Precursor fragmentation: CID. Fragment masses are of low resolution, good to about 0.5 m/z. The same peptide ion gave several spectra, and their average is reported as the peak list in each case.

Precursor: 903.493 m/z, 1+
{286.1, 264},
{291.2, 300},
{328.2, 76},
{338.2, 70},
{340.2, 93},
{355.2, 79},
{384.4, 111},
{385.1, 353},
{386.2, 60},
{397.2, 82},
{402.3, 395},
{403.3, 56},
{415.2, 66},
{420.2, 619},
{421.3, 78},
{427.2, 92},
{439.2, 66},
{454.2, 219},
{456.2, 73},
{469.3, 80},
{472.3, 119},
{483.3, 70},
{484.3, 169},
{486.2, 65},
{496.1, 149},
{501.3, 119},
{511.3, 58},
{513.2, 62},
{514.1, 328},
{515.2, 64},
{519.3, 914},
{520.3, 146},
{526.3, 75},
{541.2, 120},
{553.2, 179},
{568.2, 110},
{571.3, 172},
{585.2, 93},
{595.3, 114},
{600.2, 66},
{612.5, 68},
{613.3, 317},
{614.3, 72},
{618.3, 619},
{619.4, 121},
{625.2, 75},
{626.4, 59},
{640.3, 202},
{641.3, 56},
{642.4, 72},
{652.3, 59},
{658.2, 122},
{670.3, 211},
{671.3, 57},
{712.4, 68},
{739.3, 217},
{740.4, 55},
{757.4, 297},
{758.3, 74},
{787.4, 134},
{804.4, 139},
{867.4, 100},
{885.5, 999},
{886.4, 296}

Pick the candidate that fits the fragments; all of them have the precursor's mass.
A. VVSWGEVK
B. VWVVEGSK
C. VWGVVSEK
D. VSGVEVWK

B, peptide VWVVEGSK. b and y ions matched in the spectrum: 6 for A, 11 for B, 5 for C and 4 for D.

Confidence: 0.99
Matched peaks:
m/z 885.5: prec-H2O
m/z 519.3: y5
m/z 420.2: y4
m/z 618.3: y6
m/z 385.1: b3
m/z 613.3: b5
m/z 291.2: y3
m/z 757.4: b7
m/z 286.1: b2
m/z 739.3: b7-H2O
m/z 670.3: b6
m/z 484.3: b4
m/z 520.3: y5 isotope
m/z 804.4: y7
m/z 787.4: y7-NH3
m/z 619.4: y6 isotope
m/z 501.3: y5-H2O
m/z 595.3: b5-H2O
m/z 421.3: y4 isotope
m/z 758.3: b7 isotope
m/z 614.3: b5 isotope
m/z 386.2: b3 isotope
m/z 652.3: b6-H2O
m/z 671.3: b6 isotope
m/z 740.4: b7-H2O isotope